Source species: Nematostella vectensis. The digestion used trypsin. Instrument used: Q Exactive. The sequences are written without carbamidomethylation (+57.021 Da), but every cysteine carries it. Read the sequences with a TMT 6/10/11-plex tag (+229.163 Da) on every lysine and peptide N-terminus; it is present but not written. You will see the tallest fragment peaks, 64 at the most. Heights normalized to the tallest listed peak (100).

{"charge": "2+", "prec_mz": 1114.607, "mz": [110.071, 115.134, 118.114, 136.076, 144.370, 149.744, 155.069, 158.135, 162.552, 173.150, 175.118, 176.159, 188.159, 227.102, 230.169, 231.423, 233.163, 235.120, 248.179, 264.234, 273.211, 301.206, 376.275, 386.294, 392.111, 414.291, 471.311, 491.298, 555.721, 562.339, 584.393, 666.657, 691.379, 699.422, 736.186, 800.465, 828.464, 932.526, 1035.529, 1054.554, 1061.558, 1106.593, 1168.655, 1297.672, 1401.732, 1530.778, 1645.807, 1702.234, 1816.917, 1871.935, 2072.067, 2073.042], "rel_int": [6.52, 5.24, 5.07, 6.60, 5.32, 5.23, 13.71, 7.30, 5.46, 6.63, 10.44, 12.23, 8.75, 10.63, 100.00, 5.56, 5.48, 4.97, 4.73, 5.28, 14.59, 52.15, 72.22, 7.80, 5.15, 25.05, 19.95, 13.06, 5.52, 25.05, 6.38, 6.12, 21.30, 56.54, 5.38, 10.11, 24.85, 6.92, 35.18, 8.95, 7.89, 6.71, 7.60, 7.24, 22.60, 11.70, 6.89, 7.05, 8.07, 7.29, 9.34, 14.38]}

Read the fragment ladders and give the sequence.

Given a precursor m/z of 1114.607 and a charge of 2+, the neutral mass equals 2227.199 Da.

y ladder from the C-terminus, baseline water + proton = 19.018:
y1 376.275: +357.257 = K(+229.16)
y2 491.298: +115.023 = D
y3 562.339: +71.041 = A
y4 691.379: +129.040 = E
y6 932.526: +241.147 = a mass that would fit L/I + Q
y7 1061.558: +129.032 = E
MH+ - last y ion: 1166.65 = a gap, not read here

Beginning at a proton (1.007), read the b ions from the N-terminus:
b1 301.206: +300.199 = A with the terminal +229.16
b2 414.291: +113.085 = L/I
b3 471.311: +57.020 = G
b4 584.393: +113.082 = L/I
b5 699.422: +115.029 = D
b6 828.464: +129.042 = E
b8 1054.554: +226.090 = a mass that would fit E + P

Given the precursor mass, the b ion at 1054.554 and the y ion at 1061.558 break bonds that are 113.10 apart: L/I

That gives ALGLDE[gap 226.090]LE[gap 241.147]EADK; these steps do not settle the rest. Any L could be I.

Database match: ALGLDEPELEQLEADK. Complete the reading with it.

- PE: calculated 226.095, observed 226.090
- QL: calculated 241.143, observed 241.147
Total: 2227.199 Da calculated, 2227.199 Da from the precursor.

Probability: 0.99
Ions assigned: {"376.275": "y1", "491.298": "y2", "562.339": "y3", "691.379": "y4", "932.526": "y6", "1061.558": "y7", "301.206": "b1", "414.291": "b2", "471.311": "b3", "584.393": "b4", "699.422": "b5", "828.464": "b6", "1054.554": "b8", "273.211": "a1", "386.294": "a2", "800.465": "a6", "227.102": "int(EP)", "230.169": "intact tag"}